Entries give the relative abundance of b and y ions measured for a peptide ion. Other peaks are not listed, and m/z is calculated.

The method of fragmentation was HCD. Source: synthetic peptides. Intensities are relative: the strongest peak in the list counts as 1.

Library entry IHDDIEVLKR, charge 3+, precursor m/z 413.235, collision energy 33
BEGIN PEAKS
175.119	1.000 = y1
208.653	0.060 = y3++
251.150	0.320 = b2
258.187	0.160 = y4++
303.214	0.620 = y2
379.250	0.080 = y6++
416.298	0.990 = y3
481.204	0.720 = b4
494.277	0.140 = y8++
515.366	0.750 = y4
562.807	0.330 = y9++
594.288	0.260 = b5
644.409	0.590 = y5
723.331	0.180 = b6
757.493	0.160 = y6
872.520	0.150 = y7
987.547	0.210 = y8
END PEAKS

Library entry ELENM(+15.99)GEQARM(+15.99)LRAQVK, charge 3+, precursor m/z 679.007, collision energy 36
BEGIN PEAKS
147.113	0.250 = y1
243.134	0.500 = b2
246.181	0.100 = y2
372.177	0.060 = b3
445.277	0.080 = y4
544.821	0.120 = y9++
601.378	0.020 = y5
608.851	0.280 = y10++
673.372	0.140 = y11++
701.883	1.000 = y12++
714.462	0.030 = y6
775.401	0.290 = y13++
832.422	0.520 = y14++
896.943	0.460 = y15++
END PEAKS

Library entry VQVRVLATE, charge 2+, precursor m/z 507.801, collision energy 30
BEGIN PEAKS
148.060	0.670 = y1
228.134	0.350 = b2
249.108	0.720 = y2
320.145	0.070 = y3
348.232	0.120 = b6++
383.750	0.070 = b7++
434.274	0.080 = b8++
483.304	0.070 = b4
582.372	0.160 = b5
688.399	0.120 = y6
695.456	0.450 = b6
766.493	1.000 = b7
787.467	0.590 = y7
867.541	0.310 = b8
915.526	0.130 = y8
END PEAKS